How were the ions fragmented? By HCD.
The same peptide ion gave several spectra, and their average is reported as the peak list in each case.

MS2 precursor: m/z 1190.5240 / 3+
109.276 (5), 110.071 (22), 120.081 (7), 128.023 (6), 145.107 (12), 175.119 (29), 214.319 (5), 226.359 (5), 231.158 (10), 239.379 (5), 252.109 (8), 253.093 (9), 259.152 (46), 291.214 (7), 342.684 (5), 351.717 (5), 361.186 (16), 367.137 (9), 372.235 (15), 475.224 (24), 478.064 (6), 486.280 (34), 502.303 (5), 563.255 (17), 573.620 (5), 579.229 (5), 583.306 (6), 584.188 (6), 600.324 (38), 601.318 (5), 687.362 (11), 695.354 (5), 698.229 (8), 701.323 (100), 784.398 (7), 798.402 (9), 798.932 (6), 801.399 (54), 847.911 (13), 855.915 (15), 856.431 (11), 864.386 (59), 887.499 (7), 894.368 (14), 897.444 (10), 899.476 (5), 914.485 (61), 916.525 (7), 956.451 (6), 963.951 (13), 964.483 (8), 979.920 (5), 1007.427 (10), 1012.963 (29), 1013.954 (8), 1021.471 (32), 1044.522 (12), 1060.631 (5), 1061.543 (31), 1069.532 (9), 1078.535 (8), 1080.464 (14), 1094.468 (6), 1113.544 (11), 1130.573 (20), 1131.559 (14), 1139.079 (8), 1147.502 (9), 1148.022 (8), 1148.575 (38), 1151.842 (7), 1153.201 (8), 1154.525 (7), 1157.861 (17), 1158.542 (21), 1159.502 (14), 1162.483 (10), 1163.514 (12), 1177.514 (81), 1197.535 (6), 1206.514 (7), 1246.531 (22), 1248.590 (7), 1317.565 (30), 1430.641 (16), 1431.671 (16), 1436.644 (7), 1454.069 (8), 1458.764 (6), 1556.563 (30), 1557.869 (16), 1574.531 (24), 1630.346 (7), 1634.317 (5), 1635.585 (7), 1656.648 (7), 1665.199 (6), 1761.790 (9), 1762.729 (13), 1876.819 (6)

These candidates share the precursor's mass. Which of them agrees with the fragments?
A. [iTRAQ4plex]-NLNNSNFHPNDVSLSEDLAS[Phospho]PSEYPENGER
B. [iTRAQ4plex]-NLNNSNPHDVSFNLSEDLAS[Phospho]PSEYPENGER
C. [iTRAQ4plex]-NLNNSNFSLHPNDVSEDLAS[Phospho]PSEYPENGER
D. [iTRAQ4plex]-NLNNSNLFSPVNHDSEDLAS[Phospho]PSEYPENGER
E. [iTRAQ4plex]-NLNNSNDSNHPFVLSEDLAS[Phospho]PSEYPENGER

Answer: D

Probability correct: 0.99
Peak identities:
* 110.071 = imm H
* 120.081 = imm F
* 145.107 = intact tag
* 175.119 = y1
* 231.158 = a1
* 252.109 = int NH
* 253.093 = int HD
* 259.152 = b1
* 361.186 = y3
* 367.137 = int NHD
* 372.235 = b2
* 475.224 = y4
* 486.280 = b3
* 563.255 = int PVNHD
* 583.306 = b4-NH3
* 600.324 = b4
* 601.318 = b4 isotope
* 687.362 = b5
* 701.323 = y6
* 798.402 = b13^2
* 801.399 = b6
* 855.915 = b14^2
* 856.431 = b14^2 isotope
* 864.386 = y7
* 897.444 = b7-NH3
* 914.485 = b7
* 963.951 = b16^2
* 1007.427 = y18-H3PO4^2
* 1012.963 = b17-NH3^2
* 1021.471 = b17^2
* 1044.522 = b8-NH3
* 1061.543 = b8
* 1080.464 = y9
* 1113.544 = b19^2
* 1130.573 = b9-H2O
* 1131.559 = b9-NH3
* 1148.022 = b20-H3PO4^2
* 1148.575 = b9
* 1157.861 = prec-H3PO4^3
* 1159.502 = y10-H2O
* 1162.483 = y21-H3PO4^2
* 1177.514 = y10
* 1246.531 = y11-H3PO4
* 1317.565 = y12-H3PO4
* 1430.641 = y13-H3PO4
* 1436.644 = y26-H3PO4^2
* 1458.764 = b12
* 1761.790 = y16-H3PO4
* 1876.819 = y17-H3PO4